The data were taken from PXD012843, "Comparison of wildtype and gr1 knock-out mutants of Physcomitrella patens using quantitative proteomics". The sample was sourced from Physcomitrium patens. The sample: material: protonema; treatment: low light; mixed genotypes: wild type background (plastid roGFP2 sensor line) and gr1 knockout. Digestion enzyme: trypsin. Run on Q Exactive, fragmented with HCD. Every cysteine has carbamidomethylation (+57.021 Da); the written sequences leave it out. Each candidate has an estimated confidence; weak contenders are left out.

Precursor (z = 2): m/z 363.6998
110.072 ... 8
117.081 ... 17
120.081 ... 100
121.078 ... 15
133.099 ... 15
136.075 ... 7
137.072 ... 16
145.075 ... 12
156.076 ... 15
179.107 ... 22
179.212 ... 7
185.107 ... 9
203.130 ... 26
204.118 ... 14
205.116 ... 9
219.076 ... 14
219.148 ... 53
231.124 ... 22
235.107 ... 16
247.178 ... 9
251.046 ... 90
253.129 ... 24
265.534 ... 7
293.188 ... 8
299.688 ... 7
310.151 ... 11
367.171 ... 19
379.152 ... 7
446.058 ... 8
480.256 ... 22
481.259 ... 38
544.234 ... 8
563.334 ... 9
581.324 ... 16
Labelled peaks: 156.076 y1 +H, 253.129 y2 +P, 310.151 y3 +G, 367.171 y4 +G, 480.256 y5 +I, 219.148 a2, 110.072 imm H, 120.081 imm F
Proposed sequence: FVIGGPH
P(correct): 0.99
Molecular formula: C35H51N9O8
Calculated mass: 725.3861 Da
Mass error: -1.4 ppm
Share of listed intensity explained: 37%
Cleavages seen: 5 of 6
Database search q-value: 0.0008
Measured neutral mass: 725.385 Da
Peptide ends: one end was not made by the enzyme